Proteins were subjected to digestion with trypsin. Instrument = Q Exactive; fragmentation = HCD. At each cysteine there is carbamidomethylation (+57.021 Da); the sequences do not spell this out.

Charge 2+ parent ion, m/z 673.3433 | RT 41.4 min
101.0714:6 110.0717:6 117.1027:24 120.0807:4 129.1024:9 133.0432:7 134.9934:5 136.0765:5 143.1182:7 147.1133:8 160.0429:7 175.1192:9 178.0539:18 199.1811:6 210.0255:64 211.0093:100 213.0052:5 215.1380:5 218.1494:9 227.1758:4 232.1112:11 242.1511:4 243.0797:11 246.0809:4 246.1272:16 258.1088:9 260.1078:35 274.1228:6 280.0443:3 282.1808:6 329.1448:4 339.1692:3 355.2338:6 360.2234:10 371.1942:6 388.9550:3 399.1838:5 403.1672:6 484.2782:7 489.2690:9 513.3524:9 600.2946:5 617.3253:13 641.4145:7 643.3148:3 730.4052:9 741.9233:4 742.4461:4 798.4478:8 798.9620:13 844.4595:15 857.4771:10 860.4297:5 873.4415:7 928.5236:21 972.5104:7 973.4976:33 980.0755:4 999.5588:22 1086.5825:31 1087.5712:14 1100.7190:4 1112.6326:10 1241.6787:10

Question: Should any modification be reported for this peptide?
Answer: Modifications to report: none.

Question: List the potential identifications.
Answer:
* VCLENLQEAAAK [secure]

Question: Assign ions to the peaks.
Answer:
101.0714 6 imm Q
110.0717 6 unknown
117.1027 24 unknown
120.0807 4 unknown
129.1024 9 y1-18
133.0432 7 imm C(cam)
134.9934 5 unknown
136.0765 5 unknown
143.1182 7 unknown
147.1133 8 y1
160.0429 7 unknown
175.1192 9 unknown
178.0539 18 unknown
199.1811 6 unknown
210.0255 64 unknown
211.0093 100 unknown
213.0052 5 unknown
215.1380 5 unknown
218.1494 9 y2
227.1758 4 unknown
232.1112 11 a2
242.1511 4 unknown
243.0797 11 unknown
246.0809 4 unknown
246.1272 16 unknown
258.1088 9 unknown
260.1078 35 b2
274.1228 6 unknown
280.0443 3 unknown
282.1808 6 unknown
329.1448 4 QEA internal
339.1692 3 unknown
355.2338 6 unknown
360.2234 10 y4
371.1942 6 LQE internal
388.9550 3 unknown
399.1838 5 unknown
403.1672 6 CLE internal
484.2782 7 unknown
489.2690 9 y5
513.3524 9 unknown
600.2946 5 y6-17
617.3253 13 y6
641.4145 7 unknown
643.3148 3 unknown
730.4052 9 y7
741.9233 4 unknown
742.4461 4 unknown
798.4478 8 unknown
798.9620 13 unknown
844.4595 15 y8
857.4771 10 unknown
860.4297 5 unknown
873.4415 7 unknown
928.5236 21 unknown
972.5104 7 unknown
973.4976 33 y9
980.0755 4 unknown
999.5588 22 unknown
1086.5825 31 y10
1087.5712 14 unknown
1100.7190 4 unknown
1112.6326 10 unknown
1241.6787 10 unknown

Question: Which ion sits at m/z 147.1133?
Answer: The peak at m/z 147.1133 belongs to y1, i.e. the last residue (K), charge 1+.

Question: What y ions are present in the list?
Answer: y1, y2, y4, y5, y6, y7, y8, y9 and y10.